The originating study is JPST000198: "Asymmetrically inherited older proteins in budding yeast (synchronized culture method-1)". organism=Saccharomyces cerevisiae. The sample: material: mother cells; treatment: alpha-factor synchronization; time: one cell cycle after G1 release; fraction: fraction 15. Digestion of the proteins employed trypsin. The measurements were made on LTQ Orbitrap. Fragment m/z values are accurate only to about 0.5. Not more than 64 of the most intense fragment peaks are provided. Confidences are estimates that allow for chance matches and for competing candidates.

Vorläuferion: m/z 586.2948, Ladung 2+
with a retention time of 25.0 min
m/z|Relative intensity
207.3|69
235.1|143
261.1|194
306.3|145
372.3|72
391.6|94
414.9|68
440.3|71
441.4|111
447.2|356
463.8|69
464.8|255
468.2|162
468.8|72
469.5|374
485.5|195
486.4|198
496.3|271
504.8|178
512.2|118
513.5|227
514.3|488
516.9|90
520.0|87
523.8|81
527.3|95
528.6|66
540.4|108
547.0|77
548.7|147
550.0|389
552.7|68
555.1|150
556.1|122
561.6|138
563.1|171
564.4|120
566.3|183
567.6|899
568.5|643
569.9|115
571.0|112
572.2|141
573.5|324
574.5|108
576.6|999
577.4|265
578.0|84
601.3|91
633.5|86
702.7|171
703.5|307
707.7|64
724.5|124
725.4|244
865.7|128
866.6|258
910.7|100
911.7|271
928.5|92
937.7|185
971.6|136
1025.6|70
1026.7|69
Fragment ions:
703.5 → y6
866.6 → y7
937.7 → y8
235.1 → b2
306.3 → b3
469.5 → b4
564.4 → b5-H2O
207.3 → a2
441.4 → a4
577.4 → precursor-H2O 2+
Sequence: YAAYLHGENK[Label:13C(6)] 30%